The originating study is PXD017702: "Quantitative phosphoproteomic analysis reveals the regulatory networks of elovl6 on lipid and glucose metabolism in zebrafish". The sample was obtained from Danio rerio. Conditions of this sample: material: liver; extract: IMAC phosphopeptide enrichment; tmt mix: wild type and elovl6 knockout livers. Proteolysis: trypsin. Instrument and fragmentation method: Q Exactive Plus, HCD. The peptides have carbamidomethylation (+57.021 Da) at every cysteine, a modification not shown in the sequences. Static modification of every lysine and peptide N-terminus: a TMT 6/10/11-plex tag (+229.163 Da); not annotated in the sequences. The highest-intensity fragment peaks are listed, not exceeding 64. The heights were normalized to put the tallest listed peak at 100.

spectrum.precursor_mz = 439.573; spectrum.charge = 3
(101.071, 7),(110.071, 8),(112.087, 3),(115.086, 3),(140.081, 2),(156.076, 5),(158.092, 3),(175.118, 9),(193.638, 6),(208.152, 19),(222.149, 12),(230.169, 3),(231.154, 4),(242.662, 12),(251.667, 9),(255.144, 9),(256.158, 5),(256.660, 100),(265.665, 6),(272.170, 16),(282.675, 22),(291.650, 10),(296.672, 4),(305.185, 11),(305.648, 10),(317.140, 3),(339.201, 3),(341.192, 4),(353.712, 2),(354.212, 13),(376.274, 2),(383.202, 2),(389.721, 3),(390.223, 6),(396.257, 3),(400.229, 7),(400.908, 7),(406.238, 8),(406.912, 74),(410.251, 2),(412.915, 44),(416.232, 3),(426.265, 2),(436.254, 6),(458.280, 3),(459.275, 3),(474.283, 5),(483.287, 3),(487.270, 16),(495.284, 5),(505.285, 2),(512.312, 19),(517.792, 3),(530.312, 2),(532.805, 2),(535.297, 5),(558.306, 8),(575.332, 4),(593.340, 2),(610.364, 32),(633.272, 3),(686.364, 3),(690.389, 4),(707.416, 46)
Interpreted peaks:
175.118,y1
272.170,y2
400.229,y3
610.364,y5
707.416,y6
354.212,y6++
193.638,b1++
222.149,b2++
305.648,b3++
158.092,y1-NH3
255.144,y2-NH3
383.202,y3-NH3
593.340,y5-NH3
690.389,y6-NH3
426.265,b2-NH3
512.312,b3-H3PO4
256.660,b3-H3PO4++
305.185,b4-H3PO4++
353.712,b5-H3PO4++
410.251,b6-H3PO4++
474.283,b7-H3PO4++
406.912,p-H3PO4+++
339.201,int. PLQ
436.254,int. PPLQ
101.071,immonium Q
112.087,immonium R-NH3
230.169,cleaved tag
Proposed sequence: RGS[+79.9663]PPLQPR
Posterior probability: 0.99
Calculated monoisotopic mass: 1315.6965 Da; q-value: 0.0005